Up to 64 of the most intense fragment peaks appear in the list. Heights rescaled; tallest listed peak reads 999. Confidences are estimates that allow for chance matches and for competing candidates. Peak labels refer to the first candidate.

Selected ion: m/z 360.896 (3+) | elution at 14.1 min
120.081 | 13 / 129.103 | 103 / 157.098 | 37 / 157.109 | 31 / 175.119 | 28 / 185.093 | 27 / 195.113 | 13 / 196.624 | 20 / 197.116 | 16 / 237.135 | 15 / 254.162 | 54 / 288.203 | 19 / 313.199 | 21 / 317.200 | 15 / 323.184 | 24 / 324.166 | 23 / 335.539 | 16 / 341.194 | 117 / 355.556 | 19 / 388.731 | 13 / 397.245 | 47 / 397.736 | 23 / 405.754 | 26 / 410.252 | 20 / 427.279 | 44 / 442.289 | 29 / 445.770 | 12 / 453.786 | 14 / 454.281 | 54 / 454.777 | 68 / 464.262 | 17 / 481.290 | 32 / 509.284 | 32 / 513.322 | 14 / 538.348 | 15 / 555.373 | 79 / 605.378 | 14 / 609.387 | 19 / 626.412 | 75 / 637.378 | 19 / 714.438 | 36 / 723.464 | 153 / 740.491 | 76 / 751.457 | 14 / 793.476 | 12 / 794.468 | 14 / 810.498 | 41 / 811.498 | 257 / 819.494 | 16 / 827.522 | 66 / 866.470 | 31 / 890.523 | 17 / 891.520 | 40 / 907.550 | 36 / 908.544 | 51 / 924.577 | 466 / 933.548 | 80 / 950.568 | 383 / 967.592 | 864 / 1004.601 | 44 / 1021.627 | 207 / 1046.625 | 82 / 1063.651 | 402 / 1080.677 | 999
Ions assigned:
ion	m/z
y2	288.203
y6	740.491
y7	827.522
y8	924.577
b2	254.162
b3	341.194
b5	509.284
b6	637.378
b7	793.476
b7++	397.245
y3-NH3	427.279
y4-NH3	555.373
y5-NH3	626.412
y6-NH3	723.464
y7-NH3	810.498
y7-NH3++	405.754
y8-NH3	907.550
y8-H2O++	453.786
y8-NH3++	454.281
b2-NH3	237.135
b3-H2O	323.184
b3-NH3	324.166
b7-NH3++	388.731
a3	313.199
a5	481.290
a6	609.387
prec	1080.677
Putative peptide: RPSPAKRRL
Confidence in the match: 0.99
Chemical formula: C46H85N19O11
Calculated monoisotopic mass: 1079.6676 Da
Source protein: Telomeric repeat-binding factor 2-interacting protein 1 (TERF2IP, Q9NYB0)
Residues: 34-42
Species: Homo sapiens
Residues whose order the peaks leave open: P4-A5, R8-L9

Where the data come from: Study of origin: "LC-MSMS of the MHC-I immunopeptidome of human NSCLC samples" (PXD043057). Biological source: Homo sapiens. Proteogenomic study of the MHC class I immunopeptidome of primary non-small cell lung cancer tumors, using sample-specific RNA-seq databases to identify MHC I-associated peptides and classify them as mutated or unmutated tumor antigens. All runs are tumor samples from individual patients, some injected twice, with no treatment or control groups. The sample: material: lung tumor tissue; clinical group: non-small cell lung carcinoma; extract: MHC class I immunoprecipitation (W6/32), eluted peptides. Which protease was used? None; the peptides were measured undigested. The instrument in this experiment was orbitrap.